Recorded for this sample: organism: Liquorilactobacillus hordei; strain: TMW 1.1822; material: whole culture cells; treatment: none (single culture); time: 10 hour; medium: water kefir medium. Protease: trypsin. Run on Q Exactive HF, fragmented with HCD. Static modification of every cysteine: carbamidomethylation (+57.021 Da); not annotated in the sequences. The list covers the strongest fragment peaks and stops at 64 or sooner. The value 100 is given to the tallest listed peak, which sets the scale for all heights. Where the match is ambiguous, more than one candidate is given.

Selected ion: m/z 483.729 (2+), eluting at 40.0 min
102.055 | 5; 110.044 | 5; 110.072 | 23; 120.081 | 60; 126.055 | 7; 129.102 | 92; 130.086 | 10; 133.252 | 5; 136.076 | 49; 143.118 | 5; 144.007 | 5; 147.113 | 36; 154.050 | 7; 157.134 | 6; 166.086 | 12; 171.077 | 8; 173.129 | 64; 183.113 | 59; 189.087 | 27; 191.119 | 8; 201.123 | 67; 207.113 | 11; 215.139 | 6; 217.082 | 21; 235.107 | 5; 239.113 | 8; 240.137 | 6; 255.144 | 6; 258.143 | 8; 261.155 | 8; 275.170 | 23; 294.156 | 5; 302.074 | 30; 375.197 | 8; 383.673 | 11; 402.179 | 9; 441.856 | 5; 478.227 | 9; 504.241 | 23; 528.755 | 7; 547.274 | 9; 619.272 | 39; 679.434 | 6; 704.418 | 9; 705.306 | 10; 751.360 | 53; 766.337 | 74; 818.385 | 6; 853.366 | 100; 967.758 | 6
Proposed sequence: ISFDENNK
P(correct): 0.99
Chemical formula: C41H63N11O16; Calculated mass: 965.4454 Da; Explained intensity: 62%; Cleavages seen: 7 of 7; Protein: Histidine phosphatase (BSQ49_10835, A0A3S6QRA2); Location: 174-181; Stretches of unproven order: none
Peak annotations:
102.055 | 5 Imm-E; 110.044 | 5 unassigned; 110.072 | 23 unassigned; 120.081 | 60 Imm-F; 126.055 | 7 unassigned; 129.102 | 92 y1-18; 130.086 | 10 y1-17; 133.252 | 5 unassigned; 136.076 | 49 unassigned; 143.118 | 5 unassigned; 144.007 | 5 unassigned; 147.113 | 36 y1; 154.050 | 7 unassigned; 157.134 | 6 unassigned; 166.086 | 12 unassigned; 171.077 | 8 unassigned; 173.129 | 64 a2; 183.113 | 59 b2-18; 189.087 | 27 unassigned; 191.119 | 8 unassigned; 201.123 | 67 b2; 207.113 | 11 int(SF-28); 215.139 | 6 unassigned; 217.082 | 21 unassigned; 235.107 | 5 int(SF); 239.113 | 8 unassigned; 240.137 | 6 unassigned; 255.144 | 6 unassigned; 258.143 | 8 unassigned; 261.155 | 8 y2; 275.170 | 23 unassigned; 294.156 | 5 unassigned; 302.074 | 30 unassigned; 375.197 | 8 y3; 383.673 | 11 y6(2+); 402.179 | 9 unassigned; 441.856 | 5 unassigned; 478.227 | 9 unassigned; 504.241 | 23 y4; 528.755 | 7 unassigned; 547.274 | 9 unassigned; 619.272 | 39 y5; 679.434 | 6 unassigned; 704.418 | 9 unassigned; 705.306 | 10 unassigned; 751.360 | 53 unassigned; 766.337 | 74 y6; 818.385 | 6 unassigned; 853.366 | 100 y7; 967.758 | 6 unassigned